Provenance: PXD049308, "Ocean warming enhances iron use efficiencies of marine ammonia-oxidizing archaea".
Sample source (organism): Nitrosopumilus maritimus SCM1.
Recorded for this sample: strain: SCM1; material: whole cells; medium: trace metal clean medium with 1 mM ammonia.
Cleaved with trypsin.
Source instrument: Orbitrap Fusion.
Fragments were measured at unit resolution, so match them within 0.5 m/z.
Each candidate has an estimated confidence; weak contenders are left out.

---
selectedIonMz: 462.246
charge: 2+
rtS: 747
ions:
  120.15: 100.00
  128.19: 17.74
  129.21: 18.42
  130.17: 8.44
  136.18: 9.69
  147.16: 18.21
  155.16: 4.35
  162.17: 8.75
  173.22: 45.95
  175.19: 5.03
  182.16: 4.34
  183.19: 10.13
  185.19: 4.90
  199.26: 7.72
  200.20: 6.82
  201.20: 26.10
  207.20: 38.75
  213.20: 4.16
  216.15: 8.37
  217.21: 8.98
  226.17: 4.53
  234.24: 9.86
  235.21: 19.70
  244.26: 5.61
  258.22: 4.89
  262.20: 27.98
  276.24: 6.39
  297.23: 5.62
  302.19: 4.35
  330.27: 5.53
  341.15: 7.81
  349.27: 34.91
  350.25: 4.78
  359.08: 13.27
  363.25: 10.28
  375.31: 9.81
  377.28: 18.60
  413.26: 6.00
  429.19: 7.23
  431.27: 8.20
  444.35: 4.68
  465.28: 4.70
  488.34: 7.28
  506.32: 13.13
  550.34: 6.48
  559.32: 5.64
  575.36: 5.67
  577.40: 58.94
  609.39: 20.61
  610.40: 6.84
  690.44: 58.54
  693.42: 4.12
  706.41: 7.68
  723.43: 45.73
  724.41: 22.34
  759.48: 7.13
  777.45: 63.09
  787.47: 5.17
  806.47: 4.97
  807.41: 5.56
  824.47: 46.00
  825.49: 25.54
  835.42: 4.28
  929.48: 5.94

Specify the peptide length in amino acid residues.
The peptide is 8 residues long.

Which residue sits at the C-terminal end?
Lysine, written K.

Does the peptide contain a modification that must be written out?
No modification to report.

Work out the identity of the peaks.
imm F (120.15); b7 (777.45); y7 (824.47); a2 (173.22); y6 (723.43); y3 (349.27); y2 (262.20); b2 (201.20); y7 M+1 (825.49); y6 M+1 (724.41); y5 (609.39); y1-H2O (129.21); y1 (147.16); b2-H2O (183.19); y6-NH3 (706.41); b7-H2O (759.48); y5 M+1 (610.40); b5 (575.36); b3-H2O (297.23); y2-H2O (244.26); y7-NH3 (807.41); y7-H2O (806.47); y3 M+1 (350.25)

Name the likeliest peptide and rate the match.
VTNFISDK
Match confidence: confident, 99%
Lower-ranked matches: nothing close

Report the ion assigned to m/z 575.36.
The peak at m/z 575.36 is assigned to b5, which represents the first 5 residues (VTNFI), charge 1+.

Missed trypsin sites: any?
The peptide contains none.

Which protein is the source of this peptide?
Acetyltransferase (Nmar_0245, A9A313), residues 2 to 9.

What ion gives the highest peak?
For m/z 120.15, the assignment is imm F: the immonium ion of phenylalanine.